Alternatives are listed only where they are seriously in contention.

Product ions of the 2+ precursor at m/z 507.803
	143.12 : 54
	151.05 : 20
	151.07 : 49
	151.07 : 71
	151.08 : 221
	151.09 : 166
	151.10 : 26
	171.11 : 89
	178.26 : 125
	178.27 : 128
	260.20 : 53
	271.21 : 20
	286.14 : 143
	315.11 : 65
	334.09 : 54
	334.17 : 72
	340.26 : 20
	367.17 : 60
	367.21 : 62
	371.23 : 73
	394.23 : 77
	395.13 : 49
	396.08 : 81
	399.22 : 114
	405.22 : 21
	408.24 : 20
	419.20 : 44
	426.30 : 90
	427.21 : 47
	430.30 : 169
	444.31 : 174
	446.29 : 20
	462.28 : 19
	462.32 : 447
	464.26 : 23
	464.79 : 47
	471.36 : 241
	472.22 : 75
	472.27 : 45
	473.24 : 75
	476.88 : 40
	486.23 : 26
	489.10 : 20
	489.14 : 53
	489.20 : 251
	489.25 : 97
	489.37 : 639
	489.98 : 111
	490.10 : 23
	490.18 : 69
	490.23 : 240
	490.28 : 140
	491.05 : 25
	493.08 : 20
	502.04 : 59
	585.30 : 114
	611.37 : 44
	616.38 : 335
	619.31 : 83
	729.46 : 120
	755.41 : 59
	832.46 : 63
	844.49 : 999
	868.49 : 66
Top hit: GIDIERALK, probability 0.80
Neutral mass: 1013.591 Da
Assigned peaks:
	143.12 : 54 = a2
	151.05 : 20 = none
	151.07 : 49 = none
	151.07 : 71 = none
	151.08 : 221 = none
	151.09 : 166 = none
	151.10 : 26 = none
	171.11 : 89 = b2
	178.26 : 125 = none
	178.27 : 128 = none
	260.20 : 53 = y2
	271.21 : 20 = none
	286.14 : 143 = b3
	315.11 : 65 = none
	334.09 : 54 = none
	334.17 : 72 = b6-17^2
	340.26 : 20 = none
	367.17 : 60 = none
	367.21 : 62 = none
	371.23 : 73 = a4
	394.23 : 77 = none
	395.13 : 49 = none
	396.08 : 81 = none
	399.22 : 114 = b4
	405.22 : 21 = none
	408.24 : 20 = none
	419.20 : 44 = none
	426.30 : 90 = none
	427.21 : 47 = none
	430.30 : 169 = none
	444.31 : 174 = none
	446.29 : 20 = none
	462.28 : 19 = none
	462.32 : 447 = none
	464.26 : 23 = none
	464.79 : 47 = none
	471.36 : 241 = none
	472.22 : 75 = none
	472.27 : 45 = none
	473.24 : 75 = none
	476.88 : 40 = none
	486.23 : 26 = none
	489.10 : 20 = none
	489.14 : 53 = none
	489.20 : 251 = none
	489.25 : 97 = none
	489.37 : 639 = none
	489.98 : 111 = none
	490.10 : 23 = none
	490.18 : 69 = none
	490.23 : 240 = none
	490.28 : 140 = none
	491.05 : 25 = none
	493.08 : 20 = none
	502.04 : 59 = none
	585.30 : 114 = none
	611.37 : 44 = none
	616.38 : 335 = y5
	619.31 : 83 = none
	729.46 : 120 = y6
	755.41 : 59 = b7
	832.46 : 63 = none
	844.49 : 999 = y7
	868.49 : 66 = b8

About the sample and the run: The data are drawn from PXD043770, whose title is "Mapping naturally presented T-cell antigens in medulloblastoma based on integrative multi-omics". The sample under study is from Homo sapiens. Sample conditions: material: brain tumor tissue; clinical group: medulloblastoma; extract: HLA class I immunoprecipitation (W6/32). Sample preparation did not include digestion with a protease. The peptide ions were fragmented by CID; the mass spectrometer was Orbitrap Fusion Lumos.